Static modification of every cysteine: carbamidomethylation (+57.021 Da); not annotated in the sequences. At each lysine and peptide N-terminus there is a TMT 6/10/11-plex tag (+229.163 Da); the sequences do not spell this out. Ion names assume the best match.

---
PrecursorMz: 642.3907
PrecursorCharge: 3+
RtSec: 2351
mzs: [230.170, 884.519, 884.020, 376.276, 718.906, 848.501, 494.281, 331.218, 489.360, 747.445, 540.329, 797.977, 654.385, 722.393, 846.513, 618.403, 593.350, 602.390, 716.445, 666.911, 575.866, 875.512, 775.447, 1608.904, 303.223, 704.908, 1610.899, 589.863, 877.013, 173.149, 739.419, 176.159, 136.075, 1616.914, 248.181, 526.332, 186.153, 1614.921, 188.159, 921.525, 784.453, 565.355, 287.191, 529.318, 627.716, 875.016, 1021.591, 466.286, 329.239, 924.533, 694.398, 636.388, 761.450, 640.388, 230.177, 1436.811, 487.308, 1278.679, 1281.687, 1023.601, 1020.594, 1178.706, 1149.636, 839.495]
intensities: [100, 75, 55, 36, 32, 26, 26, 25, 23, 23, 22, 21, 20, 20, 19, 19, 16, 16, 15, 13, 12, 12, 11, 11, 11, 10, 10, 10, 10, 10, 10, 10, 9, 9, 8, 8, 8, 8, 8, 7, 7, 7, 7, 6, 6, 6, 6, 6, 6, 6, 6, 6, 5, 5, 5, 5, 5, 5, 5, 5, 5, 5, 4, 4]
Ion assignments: 376.28 [y1], 489.36 [y2], 618.40 [y3], 747.45 [y4], 846.51 [y5], 602.39 [y6 2+], 666.91 [y7 2+], 716.45 [y8 2+], 797.98 [y9 2+], 331.22 [b1], 494.28 [b2], 593.35 [b3], 722.39 [b4], 540.33 [b5 2+], 589.86 [b6 2+], 654.39 [b7 2+], 1436.81 [b8], 718.91 [b8 2+], 775.45 [b9 2+], 303.22 [a1], 466.29 [a2], 565.36 [a3], 694.40 [a4], 636.39 [parent-H2O 3+], 487.31 [internal EK], 136.08 [Imm-Y], 230.17 [cleaved tag]
Assignment: TYVEKVEELK, probability 99%
Chemical formula: C80[13C]12H152N15[15N]3O25; Calculated mass: 1924.1490 Da; Intensity explained: 56%; Precursor neutral mass: 1924.150 Da; Residues whose order the peaks leave open: none

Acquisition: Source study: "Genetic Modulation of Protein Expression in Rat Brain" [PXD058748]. In terms of species, the sample is from Rattus norvegicus. Sample conditions: material: whole brain. Peptides were generated by digestion with trypsin. The spectra come from Orbitrap Fusion, and fragmentation was by HCD.